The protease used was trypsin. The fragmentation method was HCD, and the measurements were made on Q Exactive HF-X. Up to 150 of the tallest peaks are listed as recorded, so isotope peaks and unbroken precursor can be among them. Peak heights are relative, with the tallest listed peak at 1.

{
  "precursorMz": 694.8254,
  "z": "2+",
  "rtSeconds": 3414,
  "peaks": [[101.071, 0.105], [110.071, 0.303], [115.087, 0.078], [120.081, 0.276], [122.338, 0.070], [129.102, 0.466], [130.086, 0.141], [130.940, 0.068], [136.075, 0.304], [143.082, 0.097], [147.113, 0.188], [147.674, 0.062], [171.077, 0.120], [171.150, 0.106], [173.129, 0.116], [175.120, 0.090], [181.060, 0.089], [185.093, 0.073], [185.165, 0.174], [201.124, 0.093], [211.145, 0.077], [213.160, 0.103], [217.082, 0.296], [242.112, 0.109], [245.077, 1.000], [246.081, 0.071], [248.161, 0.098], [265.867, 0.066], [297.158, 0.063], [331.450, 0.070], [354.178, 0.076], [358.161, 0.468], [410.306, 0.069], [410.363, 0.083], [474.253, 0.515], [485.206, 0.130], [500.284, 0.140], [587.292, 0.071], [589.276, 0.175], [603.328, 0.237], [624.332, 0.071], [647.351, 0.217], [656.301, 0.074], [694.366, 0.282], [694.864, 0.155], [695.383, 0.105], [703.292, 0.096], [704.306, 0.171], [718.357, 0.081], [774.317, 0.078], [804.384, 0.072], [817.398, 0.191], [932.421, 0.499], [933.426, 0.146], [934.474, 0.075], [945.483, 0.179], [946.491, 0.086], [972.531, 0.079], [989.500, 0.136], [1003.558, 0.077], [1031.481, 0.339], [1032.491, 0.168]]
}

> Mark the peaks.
[(147.113, "y1"), (248.161, "y2"), (474.253, "y4"), (589.276, "y5"), (704.306, "y6"), (817.398, "y7"), (932.421, "y8"), (1031.481, "y9"), (245.077, "b2"), (358.161, "b3"), (129.102, "y1-H2O"), (130.086, "y1-NH3"), (217.082, "a2"), (185.165, "int. IV-CO"), (213.160, "int. IV"), (246.081, "b2 isotope"), (933.426, "y8 isotope"), (1032.491, "y9 isotope")]

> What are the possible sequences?
DEIVDIDDPETK (prob. 0.99)

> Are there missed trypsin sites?
Count: 0.

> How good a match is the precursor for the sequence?
Calc. m/z 694.8250, error +0.6 ppm.